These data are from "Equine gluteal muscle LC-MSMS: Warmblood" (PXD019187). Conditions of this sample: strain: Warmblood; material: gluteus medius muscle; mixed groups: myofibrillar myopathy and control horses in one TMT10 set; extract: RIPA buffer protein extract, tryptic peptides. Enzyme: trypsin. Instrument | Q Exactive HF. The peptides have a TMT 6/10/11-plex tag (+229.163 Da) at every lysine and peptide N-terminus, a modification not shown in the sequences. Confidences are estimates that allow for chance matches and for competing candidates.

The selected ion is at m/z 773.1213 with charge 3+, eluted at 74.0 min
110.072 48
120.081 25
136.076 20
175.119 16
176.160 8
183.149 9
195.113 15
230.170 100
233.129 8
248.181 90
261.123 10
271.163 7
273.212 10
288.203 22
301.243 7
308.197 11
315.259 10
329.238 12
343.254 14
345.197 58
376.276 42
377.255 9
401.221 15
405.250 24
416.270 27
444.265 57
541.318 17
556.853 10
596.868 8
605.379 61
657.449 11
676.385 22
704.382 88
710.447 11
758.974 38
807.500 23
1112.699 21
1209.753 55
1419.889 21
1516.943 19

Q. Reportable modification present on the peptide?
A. No, none.

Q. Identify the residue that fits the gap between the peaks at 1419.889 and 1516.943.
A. The spacing of 97.054 matches proline (P), whose residue mass is 97.053.

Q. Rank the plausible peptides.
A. DVPYPPPLPPAVEAIRK - 0.99

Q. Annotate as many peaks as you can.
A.
230.170	cleaved tag
704.382	b4
605.379	y9++
345.197	b1
444.265	b2
1209.753	y9
376.276	y1
758.974	y12++
416.270	a2
405.250	internal PPPL
807.500	y13++
676.385	a4
1112.699	y8
1419.889	y11
136.076	Imm-Y
1516.943	y12
541.318	b3
195.113	internal PP
308.197	internal PPL
710.447	y11++
556.853	y8++
261.123	internal PY
233.129	internal PY-CO
596.868	y9-NH3++